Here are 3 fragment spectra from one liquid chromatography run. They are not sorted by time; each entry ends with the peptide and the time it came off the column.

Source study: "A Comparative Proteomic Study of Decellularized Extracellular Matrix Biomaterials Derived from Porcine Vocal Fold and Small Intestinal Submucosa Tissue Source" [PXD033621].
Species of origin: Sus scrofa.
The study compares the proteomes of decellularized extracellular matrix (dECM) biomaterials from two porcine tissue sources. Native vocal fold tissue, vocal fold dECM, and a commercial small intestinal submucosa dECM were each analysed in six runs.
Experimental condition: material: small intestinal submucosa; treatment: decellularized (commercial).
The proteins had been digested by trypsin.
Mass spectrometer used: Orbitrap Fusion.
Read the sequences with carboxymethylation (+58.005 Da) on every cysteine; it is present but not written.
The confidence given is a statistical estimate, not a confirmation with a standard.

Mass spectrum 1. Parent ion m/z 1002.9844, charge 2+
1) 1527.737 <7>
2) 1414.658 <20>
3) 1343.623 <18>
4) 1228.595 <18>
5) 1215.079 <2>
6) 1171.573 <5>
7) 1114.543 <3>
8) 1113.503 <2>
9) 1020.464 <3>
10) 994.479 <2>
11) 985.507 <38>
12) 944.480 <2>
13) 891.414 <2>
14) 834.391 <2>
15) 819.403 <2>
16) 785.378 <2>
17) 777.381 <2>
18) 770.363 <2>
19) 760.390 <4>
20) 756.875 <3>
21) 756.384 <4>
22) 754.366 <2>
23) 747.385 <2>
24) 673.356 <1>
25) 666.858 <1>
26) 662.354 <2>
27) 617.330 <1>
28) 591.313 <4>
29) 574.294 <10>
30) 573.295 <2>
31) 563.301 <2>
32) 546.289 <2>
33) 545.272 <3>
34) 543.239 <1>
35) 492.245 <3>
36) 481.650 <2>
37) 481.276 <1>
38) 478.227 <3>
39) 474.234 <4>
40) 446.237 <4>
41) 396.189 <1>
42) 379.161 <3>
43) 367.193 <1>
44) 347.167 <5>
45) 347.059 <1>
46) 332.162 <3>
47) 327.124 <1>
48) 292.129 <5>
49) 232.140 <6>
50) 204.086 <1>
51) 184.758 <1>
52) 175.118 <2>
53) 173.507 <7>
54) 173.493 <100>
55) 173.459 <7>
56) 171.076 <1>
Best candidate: VSYQLADGGEPQSVQVDGR (99%)
Fragment assignments:
1) 1527.737 <7> (y15)
2) 1414.658 <20> (y14)
3) 1343.623 <18> (y13)
4) 1228.595 <18> (y12)
5) 1215.079 <2> (?)
6) 1171.573 <5> (y11)
7) 1114.543 <3> (y10)
8) 1113.503 <2> (?)
9) 1020.464 <3> (b10)
10) 994.479 <2> (precursor-NH3²⁺)
11) 985.507 <38> (y9)
12) 944.480 <2> (?)
13) 891.414 <2> (b9)
14) 834.391 <2> (b8)
15) 819.403 <2> (y16-H2O²⁺)
16) 785.378 <2> (?)
17) 777.381 <2> (b7)
18) 770.363 <2> (?)
19) 760.390 <4> (y7)
20) 756.875 <3> (?)
21) 756.384 <4> (?)
22) 754.366 <2> (?)
23) 747.385 <2> (?)
24) 673.356 <1> (y6)
25) 666.858 <1> (?)
26) 662.354 <2> (b6)
27) 617.330 <1> (?)
28) 591.313 <4> (b5)
29) 574.294 <10> (y5)
30) 573.295 <2> (b5-H2O)
31) 563.301 <2> (?)
32) 546.289 <2> (?)
33) 545.272 <3> (?)
34) 543.239 <1> (?)
35) 492.245 <3> (internal-SYQL)
36) 481.650 <2> (?)
37) 481.276 <1> (?)
38) 478.227 <3> (b4)
39) 474.234 <4> (?)
40) 446.237 <4> (y4)
41) 396.189 <1> (?)
42) 379.161 <3> (internal-SYQ)
43) 367.193 <1> (?)
44) 347.167 <5> (y3)
45) 347.059 <1> (?)
46) 332.162 <3> (b3-H2O)
47) 327.124 <1> (?)
48) 292.129 <5> (internal-YQ)
49) 232.140 <6> (y2)
50) 204.086 <1> (?)
51) 184.758 <1> (?)
52) 175.118 <2> (y1)
53) 173.507 <7> (?)
54) 173.493 <100> (?)
55) 173.459 <7> (?)
56) 171.076 <1> (?)
Retention time: 53.4 min

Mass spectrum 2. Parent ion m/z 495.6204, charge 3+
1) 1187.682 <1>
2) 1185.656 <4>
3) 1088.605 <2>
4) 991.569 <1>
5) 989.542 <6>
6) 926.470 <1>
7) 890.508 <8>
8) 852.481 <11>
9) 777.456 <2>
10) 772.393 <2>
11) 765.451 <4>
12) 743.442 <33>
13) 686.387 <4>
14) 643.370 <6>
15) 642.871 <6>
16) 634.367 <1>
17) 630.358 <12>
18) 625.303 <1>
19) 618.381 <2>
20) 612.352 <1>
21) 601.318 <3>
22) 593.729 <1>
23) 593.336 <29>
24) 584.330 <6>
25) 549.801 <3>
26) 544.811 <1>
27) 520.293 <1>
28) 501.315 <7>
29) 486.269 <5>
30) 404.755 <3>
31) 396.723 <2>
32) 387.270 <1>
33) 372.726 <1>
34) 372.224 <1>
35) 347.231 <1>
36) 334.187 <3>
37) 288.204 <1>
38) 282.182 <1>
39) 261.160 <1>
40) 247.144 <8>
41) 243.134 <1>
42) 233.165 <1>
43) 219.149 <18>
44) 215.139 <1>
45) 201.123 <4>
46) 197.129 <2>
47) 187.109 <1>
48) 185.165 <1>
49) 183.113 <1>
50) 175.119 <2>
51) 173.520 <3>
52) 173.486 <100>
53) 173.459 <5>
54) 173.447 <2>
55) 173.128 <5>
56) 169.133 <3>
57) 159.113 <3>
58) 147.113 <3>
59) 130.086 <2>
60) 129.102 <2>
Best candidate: ISVPVHSFASLSIK (99%)
Fragment assignments:
1) 1187.682 <1> (?)
2) 1185.656 <4> (y11)
3) 1088.605 <2> (y10)
4) 991.569 <1> (?)
5) 989.542 <6> (y9)
6) 926.470 <1> (?)
7) 890.508 <8> (?)
8) 852.481 <11> (y8)
9) 777.456 <2> (?)
10) 772.393 <2> (?)
11) 765.451 <4> (y7)
12) 743.442 <33> (?)
13) 686.387 <4> (y13²⁺)
14) 643.370 <6> (y12²⁺ 13C)
15) 642.871 <6> (y12²⁺)
16) 634.367 <1> (?)
17) 630.358 <12> (?)
18) 625.303 <1> (?)
19) 618.381 <2> (y6)
20) 612.352 <1> (?)
21) 601.318 <3> (?)
22) 593.729 <1> (?)
23) 593.336 <29> (y11²⁺)
24) 584.330 <6> (y11-H2O²⁺)
25) 549.801 <3> (?)
26) 544.811 <1> (y10²⁺)
27) 520.293 <1> (?)
28) 501.315 <7> (?)
29) 486.269 <5> (y9-H2O²⁺)
30) 404.755 <3> (?)
31) 396.723 <2> (?)
32) 387.270 <1> (?)
33) 372.726 <1> (?)
34) 372.224 <1> (?)
35) 347.231 <1> (y3)
36) 334.187 <3> (internal-PVH)
37) 288.204 <1> (?)
38) 282.182 <1> (b3-H2O)
39) 261.160 <1> (?)
40) 247.144 <8> (?)
41) 243.134 <1> (?)
42) 233.165 <1> (?)
43) 219.149 <18> (?)
44) 215.139 <1> (?)
45) 201.123 <4> (b2)
46) 197.129 <2> (?)
47) 187.109 <1> (?)
48) 185.165 <1> (?)
49) 183.113 <1> (b2-H2O)
50) 175.119 <2> (?)
51) 173.520 <3> (?)
52) 173.486 <100> (?)
53) 173.459 <5> (?)
54) 173.447 <2> (?)
55) 173.128 <5> (a2)
56) 169.133 <3> (?)
57) 159.113 <3> (?)
58) 147.113 <3> (y1)
59) 130.086 <2> (y1-NH3)
60) 129.102 <2> (y1-H2O)
Retention time: 73.3 min

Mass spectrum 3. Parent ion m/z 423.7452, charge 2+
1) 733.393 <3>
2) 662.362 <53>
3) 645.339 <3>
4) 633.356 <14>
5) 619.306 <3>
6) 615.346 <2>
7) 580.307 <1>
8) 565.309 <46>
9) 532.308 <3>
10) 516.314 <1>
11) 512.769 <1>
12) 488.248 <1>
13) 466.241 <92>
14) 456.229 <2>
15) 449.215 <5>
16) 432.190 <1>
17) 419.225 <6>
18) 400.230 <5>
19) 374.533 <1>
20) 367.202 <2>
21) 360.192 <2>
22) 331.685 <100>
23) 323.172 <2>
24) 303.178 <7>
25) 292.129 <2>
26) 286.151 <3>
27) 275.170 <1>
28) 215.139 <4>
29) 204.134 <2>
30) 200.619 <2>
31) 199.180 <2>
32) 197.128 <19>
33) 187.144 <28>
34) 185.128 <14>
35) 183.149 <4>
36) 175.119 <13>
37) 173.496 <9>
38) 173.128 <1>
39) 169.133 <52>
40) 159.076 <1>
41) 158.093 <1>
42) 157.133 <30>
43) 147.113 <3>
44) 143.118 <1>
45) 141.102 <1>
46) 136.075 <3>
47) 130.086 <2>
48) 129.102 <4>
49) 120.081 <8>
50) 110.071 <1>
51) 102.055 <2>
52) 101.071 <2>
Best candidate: LAPVYQR (99%)
Fragment assignments:
1) 733.393 <3> (y6)
2) 662.362 <53> (y5)
3) 645.339 <3> (y5-NH3)
4) 633.356 <14> (?)
5) 619.306 <3> (?)
6) 615.346 <2> (?)
7) 580.307 <1> (?)
8) 565.309 <46> (y4)
9) 532.308 <3> (?)
10) 516.314 <1> (?)
11) 512.769 <1> (?)
12) 488.248 <1> (internal-PVYQ)
13) 466.241 <92> (y3)
14) 456.229 <2> (?)
15) 449.215 <5> (y3-NH3)
16) 432.190 <1> (?)
17) 419.225 <6> (?)
18) 400.230 <5> (?)
19) 374.533 <1> (?)
20) 367.202 <2> (y6²⁺)
21) 360.192 <2> (internal-PVY)
22) 331.685 <100> (y5²⁺)
23) 323.172 <2> (y5-NH3²⁺)
24) 303.178 <7> (y2)
25) 292.129 <2> (internal-YQ)
26) 286.151 <3> (y2-NH3)
27) 275.170 <1> (?)
28) 215.139 <4> (?)
29) 204.134 <2> (?)
30) 200.619 <2> (?)
31) 199.180 <2> (?)
32) 197.128 <19> (internal-PV)
33) 187.144 <28> (?)
34) 185.128 <14> (b2)
35) 183.149 <4> (?)
36) 175.119 <13> (y1)
37) 173.496 <9> (?)
38) 173.128 <1> (?)
39) 169.133 <52> (internal-PV-CO)
40) 159.076 <1> (?)
41) 158.093 <1> (y1-NH3)
42) 157.133 <30> (a2)
43) 147.113 <3> (?)
44) 143.118 <1> (?)
45) 141.102 <1> (?)
46) 136.075 <3> (immonium Y)
47) 130.086 <2> (?)
48) 129.102 <4> (?)
49) 120.081 <8> (?)
50) 110.071 <1> (?)
51) 102.055 <2> (?)
52) 101.071 <2> (immonium Q)
Retention time: 23.1 min